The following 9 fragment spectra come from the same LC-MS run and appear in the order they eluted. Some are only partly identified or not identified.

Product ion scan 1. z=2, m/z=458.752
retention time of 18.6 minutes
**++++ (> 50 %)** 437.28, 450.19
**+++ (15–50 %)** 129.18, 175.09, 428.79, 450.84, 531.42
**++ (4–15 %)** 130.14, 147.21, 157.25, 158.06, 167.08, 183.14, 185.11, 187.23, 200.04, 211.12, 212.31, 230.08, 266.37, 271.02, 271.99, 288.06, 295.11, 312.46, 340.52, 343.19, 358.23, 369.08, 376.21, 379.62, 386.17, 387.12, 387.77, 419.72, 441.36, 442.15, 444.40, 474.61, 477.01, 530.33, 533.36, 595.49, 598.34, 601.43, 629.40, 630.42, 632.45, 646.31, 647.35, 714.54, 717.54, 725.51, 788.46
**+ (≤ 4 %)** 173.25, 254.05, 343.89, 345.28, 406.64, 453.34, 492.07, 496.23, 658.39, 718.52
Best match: [Carbamyl]-RADGSVIR
Estimated confidence: good, 85%
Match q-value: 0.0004
Source protein: Large ribosomal subunit protein uL14 (rplN, A9W4T0)
Observed mass: 915.489 Da
Fragment annotation: 175.09: y1 | 200.04: b1 | 254.05: b2-NH3 | 271.02: b2 | 288.06: y2 | 358.23: a3 | 386.17: b3 | 387.12: y3 | 450.19: precursor-H2O++ | 530.33: b5 | 531.42: y5 | 629.40: b6 or y6-NH3 | 646.31: y6 | 717.54: y7 | 718.52: y7 isotope

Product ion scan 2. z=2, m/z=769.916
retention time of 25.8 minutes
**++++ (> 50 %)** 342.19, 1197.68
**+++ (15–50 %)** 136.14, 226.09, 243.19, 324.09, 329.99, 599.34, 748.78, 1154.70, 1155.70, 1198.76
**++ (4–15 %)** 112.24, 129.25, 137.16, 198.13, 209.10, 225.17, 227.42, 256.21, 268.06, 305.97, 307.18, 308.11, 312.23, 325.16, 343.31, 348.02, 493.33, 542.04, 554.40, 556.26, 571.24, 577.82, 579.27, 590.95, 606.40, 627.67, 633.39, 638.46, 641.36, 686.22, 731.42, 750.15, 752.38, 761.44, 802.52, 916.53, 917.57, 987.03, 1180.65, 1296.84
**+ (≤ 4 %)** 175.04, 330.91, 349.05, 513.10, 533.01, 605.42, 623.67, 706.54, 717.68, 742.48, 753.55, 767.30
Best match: NKVPALNAC[Carbamidomethyl]PQK[Carbamyl]R
Estimated confidence: good, 90%
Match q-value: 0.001
Source protein: Small ribosomal subunit protein uS12 (rpsL, A9W4P6)
Observed mass: 1537.817 Da
Fragment annotation: 175.04: y1 | 225.17: b2-H2O | 226.09: b2-NH3 | 243.19: b2 | 324.09: b3-H2O | 342.19: b3 | 493.33: b5-NH3 | 554.40: y4-NH3 | 571.24: y4 | 599.34: y10++ | 605.42: b6-H2O | 606.40: b6-NH3 | 623.67: b6 | 731.42: y5 | 802.52: y6 | 916.53: y7 | 917.57: y7 isotope | 1180.65: y10-NH3 | 1197.68: y10 | 1198.76: y10 isotope | 1296.84: y11

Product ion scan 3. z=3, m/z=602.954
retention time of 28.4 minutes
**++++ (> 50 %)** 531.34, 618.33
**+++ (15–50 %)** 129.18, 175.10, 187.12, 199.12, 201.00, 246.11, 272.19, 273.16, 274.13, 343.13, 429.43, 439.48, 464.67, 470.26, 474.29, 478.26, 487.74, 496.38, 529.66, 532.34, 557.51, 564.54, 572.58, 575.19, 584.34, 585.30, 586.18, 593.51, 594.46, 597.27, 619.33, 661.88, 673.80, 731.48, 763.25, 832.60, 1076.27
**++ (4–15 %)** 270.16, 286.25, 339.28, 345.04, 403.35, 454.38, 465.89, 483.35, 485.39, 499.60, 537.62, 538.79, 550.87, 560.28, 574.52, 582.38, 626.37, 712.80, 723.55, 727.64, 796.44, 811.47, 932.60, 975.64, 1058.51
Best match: KNAN[Deamidated]GASDSETLSGAVER
Estimated confidence: fair, 75%
Not ruled out: KN[Deamidated]ANGASDSETLSGAVER [speculative, 15%]
Source protein: DNA-binding transcriptional regulator NtrC (glnG, A0A1S1P8H2)
Observed mass: 1805.840 Da
Fragment annotation (first sequence): 175.10: y1 | 286.25: a3 | 403.35: y3 | 474.29: y4 | 531.34: y5 | 532.34: y5 isotope | 538.79: b11++ | 582.38: y11++ | 597.27: precursor-H2O+++ | 618.33: y6 | 619.33: y6 isotope | 731.48: y7 | 832.60: y8 | 1058.51: b11-H2O

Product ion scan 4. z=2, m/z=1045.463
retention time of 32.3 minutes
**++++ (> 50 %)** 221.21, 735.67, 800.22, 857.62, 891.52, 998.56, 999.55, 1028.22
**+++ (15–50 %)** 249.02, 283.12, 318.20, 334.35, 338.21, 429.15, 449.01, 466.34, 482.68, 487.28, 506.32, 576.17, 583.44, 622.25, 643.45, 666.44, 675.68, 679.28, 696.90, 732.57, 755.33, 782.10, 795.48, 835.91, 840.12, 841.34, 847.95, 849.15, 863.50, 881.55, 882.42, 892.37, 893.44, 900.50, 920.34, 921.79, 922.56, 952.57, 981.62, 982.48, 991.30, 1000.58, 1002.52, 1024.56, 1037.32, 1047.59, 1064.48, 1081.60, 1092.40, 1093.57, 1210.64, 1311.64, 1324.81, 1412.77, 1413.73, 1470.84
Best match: AGEM[Oxidation]GGGSGN[Deamidated]TGVPGASPAAEGNK
Estimated confidence: speculative, 25%
Not ruled out: AGEM[Oxidation]GGGSGNTGVPGASPAAEGNK as its M+1 isotope [speculative, 5%]
Observed mass: 2088.911 Da
Fragment annotation (first sequence): 318.20: y3 | 429.15: y4-H2O | 576.17: b7 | 755.33: y8-H2O | 998.56: y11 | 1037.32: precursor-NH3++ | 1064.48: a13 | 1092.40: b13

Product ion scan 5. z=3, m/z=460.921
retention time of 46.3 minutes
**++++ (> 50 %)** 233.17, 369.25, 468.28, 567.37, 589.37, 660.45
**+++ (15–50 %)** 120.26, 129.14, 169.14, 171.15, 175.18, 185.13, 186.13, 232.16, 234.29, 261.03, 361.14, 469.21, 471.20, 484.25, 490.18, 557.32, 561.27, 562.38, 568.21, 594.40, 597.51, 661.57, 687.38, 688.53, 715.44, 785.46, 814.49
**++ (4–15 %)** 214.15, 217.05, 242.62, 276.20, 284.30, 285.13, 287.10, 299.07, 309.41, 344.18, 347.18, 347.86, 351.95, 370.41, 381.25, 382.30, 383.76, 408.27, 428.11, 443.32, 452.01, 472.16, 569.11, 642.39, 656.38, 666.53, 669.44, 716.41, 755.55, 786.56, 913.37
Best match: unassigned
Observed mass: 1379.741 Da

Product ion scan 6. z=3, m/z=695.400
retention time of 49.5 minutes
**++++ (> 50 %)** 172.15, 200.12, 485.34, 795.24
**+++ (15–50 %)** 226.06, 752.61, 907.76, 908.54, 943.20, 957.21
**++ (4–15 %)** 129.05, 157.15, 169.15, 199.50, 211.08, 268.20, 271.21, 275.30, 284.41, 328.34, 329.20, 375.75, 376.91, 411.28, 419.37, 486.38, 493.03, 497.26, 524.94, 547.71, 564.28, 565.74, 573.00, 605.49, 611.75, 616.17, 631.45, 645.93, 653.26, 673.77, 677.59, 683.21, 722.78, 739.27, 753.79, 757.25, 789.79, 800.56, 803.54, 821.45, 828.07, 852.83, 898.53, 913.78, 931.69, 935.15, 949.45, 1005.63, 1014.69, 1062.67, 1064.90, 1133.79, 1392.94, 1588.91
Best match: [Carbamidomethyl]-AAAPQPVAQEALQPAVPIKK
Estimated confidence: fair, 80%
Observed mass: 2083.178 Da
Fragment annotation: 172.15: a2 | 200.12: b2 | 271.21: b3 | 275.30: y2 | 328.34: y6++ | 485.34: y4 | 486.38: y4 isotope | 497.26: y9++ | 605.49: y17+++ | 752.61: y7 | 753.79: y7 isotope | 795.24: y15++ | 800.56: b16++ | 898.53: y17-H2O++ | 907.76: y17++ | 943.20: y18++ | 1064.90: y10 | 1392.94: y13 | 1588.91: y15

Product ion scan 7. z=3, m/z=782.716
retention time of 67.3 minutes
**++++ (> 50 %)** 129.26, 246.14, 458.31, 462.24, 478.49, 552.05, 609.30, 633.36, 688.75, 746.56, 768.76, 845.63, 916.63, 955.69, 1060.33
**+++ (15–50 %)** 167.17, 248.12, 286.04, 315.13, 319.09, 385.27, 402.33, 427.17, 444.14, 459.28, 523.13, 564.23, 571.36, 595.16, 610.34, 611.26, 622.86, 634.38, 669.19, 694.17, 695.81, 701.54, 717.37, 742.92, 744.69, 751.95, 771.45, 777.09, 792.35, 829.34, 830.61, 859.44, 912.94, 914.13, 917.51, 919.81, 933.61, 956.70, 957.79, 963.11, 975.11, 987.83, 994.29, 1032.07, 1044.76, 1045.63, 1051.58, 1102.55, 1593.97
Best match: unidentified
Observed mass: 2345.126 Da

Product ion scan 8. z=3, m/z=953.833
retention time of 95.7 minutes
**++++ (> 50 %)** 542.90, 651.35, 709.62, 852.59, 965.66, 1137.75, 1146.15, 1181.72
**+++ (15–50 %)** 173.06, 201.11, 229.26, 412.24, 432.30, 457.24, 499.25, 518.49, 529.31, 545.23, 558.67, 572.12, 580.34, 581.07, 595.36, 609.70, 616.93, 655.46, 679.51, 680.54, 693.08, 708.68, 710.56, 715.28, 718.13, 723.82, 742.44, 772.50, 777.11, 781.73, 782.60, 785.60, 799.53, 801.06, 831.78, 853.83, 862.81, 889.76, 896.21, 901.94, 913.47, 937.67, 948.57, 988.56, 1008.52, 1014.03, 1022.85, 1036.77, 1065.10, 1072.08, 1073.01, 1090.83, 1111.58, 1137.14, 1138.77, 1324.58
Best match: [Carbamyl]-KPMVAFVDGTAASGAYITAIAADHIVAR
Estimated confidence: fair, 65%
Not ruled out: K[Carbamyl]PMVAFVDGTAASGAYITAIAADHIVAR [speculative, 5%]
Observed mass: 2858.477 Da
Fragment annotation (first sequence): 499.25: b4 | 545.23: b10++ | 581.07: b11++ | 595.36: y5 | 715.28: y22+++ or b15-H2O++ | 723.82: b15++ | 781.73: y7 | 852.59: y8 | 896.21: b27+++ | 965.66: y9 | 988.56: b9 | 1022.85: y21++ | 1036.77: y10 | 1072.08: y22++ | 1137.75: y11 | 1138.77: y11 isotope

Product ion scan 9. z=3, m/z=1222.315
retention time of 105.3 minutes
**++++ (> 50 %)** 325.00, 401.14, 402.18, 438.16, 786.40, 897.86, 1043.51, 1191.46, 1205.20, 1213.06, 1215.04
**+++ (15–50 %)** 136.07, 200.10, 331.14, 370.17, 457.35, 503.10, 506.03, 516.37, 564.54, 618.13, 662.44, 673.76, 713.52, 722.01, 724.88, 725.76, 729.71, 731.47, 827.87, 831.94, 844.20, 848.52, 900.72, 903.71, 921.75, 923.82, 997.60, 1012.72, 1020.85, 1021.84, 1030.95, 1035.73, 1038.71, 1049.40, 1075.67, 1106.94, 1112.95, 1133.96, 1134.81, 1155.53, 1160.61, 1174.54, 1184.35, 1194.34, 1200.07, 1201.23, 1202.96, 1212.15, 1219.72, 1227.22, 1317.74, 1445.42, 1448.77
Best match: RLIQVPTIVLPNLILSENAMPEFVQADC[Carbamidomethyl]TPER as its M+1 isotope
Estimated confidence: good, 85%
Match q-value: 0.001
Source protein: Lipid-A-disaccharide synthase (lpxB, A0AAX3WGX4)
Observed mass: 3663.923 Da (M+1 peak)
Fragment annotation: 136.07: b2++ | 401.14: y3 | 662.44: y5 | 729.71: b13++ | 786.40: b14++ | 848.52: y7 | 903.71: b8-H2O | 921.75: b8 | 1020.85: b9 | 1021.84: b9 isotope | 1043.51: b19++ | 1075.67: y9 | 1133.96: b10 | 1160.61: y20++ | 1202.96: a11 | 1448.77: y12

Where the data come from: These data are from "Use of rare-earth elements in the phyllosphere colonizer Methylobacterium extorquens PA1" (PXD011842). Sample organism: Methylorubrum extorquens PA1. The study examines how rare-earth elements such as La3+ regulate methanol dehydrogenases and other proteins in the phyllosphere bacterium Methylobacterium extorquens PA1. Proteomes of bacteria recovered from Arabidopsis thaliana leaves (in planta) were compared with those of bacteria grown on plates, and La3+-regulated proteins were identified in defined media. Proteins were subjected to digestion with trypsin. MS2 spectra: HCD, acquired on Orbitrap Fusion. Expect fragment mass errors of up to 0.5 m/z.